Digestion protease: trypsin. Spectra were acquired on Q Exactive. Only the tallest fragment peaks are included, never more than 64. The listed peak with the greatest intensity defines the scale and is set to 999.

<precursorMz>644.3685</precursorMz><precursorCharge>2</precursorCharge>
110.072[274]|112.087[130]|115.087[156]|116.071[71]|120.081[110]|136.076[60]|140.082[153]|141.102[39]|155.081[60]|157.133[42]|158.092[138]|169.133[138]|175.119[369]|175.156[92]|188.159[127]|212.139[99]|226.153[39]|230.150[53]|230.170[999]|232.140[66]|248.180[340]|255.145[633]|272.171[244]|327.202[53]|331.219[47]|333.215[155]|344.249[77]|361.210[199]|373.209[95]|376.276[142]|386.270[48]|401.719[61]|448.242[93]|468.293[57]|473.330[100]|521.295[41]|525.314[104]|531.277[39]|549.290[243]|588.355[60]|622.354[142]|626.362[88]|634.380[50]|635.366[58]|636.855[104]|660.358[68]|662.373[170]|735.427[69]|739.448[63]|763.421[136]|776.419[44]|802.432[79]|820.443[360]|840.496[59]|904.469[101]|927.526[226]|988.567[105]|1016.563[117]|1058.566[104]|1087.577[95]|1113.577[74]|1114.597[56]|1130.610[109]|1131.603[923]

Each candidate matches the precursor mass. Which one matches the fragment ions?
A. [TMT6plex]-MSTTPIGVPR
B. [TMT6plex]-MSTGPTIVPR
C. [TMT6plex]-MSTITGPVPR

Option: C; peptide: [TMT6plex]-MSTITGPVPR.

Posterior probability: 99%
Peak annotations:
| m/z | ion |
|---|---|
| 175.119 | y1 |
| 272.171 | y2 |
| 468.293 | y4 |
| 525.314 | y5 |
| 626.362 | y6 |
| 739.448 | y7 |
| 840.496 | y8 |
| 927.526 | y9 |
| 361.210 | b1 |
| 448.242 | b2 |
| 549.290 | b3 |
| 662.373 | b4 |
| 763.421 | b5 |
| 820.443 | b6 |
| 1016.563 | b8 |
| 158.092 | y1-NH3 |
| 255.145 | y2-NH3 |
| 531.277 | b3-H2O |
| 802.432 | b6-H2O |
| 333.215 | a1 |
| 521.295 | a3 |
| 634.380 | a4 |
| 735.427 | a5 |
| 988.567 | a8 |
| 635.366 | p-H2O(2+) |
| 373.209 | int(TITG) |
| 112.087 | Imm-R-NH3 |
| 230.170 | cleaved tag |